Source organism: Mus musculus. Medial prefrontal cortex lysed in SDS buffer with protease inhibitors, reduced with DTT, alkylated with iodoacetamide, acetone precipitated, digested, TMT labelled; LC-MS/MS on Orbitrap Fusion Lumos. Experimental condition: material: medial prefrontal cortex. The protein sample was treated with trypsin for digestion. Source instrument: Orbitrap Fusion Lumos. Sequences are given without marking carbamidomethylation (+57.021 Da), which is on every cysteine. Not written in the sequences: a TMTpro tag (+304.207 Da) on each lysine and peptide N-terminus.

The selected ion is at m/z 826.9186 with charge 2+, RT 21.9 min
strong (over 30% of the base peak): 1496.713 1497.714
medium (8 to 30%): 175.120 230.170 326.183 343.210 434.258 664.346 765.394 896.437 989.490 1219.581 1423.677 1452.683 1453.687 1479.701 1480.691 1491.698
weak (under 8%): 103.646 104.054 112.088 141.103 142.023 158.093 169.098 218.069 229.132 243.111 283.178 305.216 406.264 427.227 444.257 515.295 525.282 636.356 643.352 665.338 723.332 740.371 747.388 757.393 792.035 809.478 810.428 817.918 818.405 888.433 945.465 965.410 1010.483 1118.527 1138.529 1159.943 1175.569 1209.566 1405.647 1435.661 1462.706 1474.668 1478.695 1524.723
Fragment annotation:
immonium M 104.054
immonium R-NH3 112.088
int(PA-CO) 141.103
y1-NH3 158.093
int(PA) 169.098
y1 175.120
y2-NH3 229.132
int(NQ) 243.111
intact tag 305.216
y3-NH3 326.183
y3 343.210
a1 406.264
y4-NH3 427.227
b1 434.258
y4 444.257
y5 515.295
a3 636.356
y6 643.352
b3 664.346
y7-NH3 740.371
b4-H2O 747.388
y7 757.393
b4 765.394
precursor-H2O 2+ 817.918
precursor-NH3 2+ 818.405
y8 888.433
b5 896.437
y9 989.490
b6 1010.483
y10 1118.527
b7 1138.529
b8 1209.566
y11 1219.581
b11 1478.695
Best match: ETETMNQATPAR
Posterior probability: 99%
Competing matches: none found
Chemical formula: C61[13C]7H114N18[15N]2O25S; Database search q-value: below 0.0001; Precursor neutral mass: 1651.823 Da; Order not shown by the fragments: P10-A11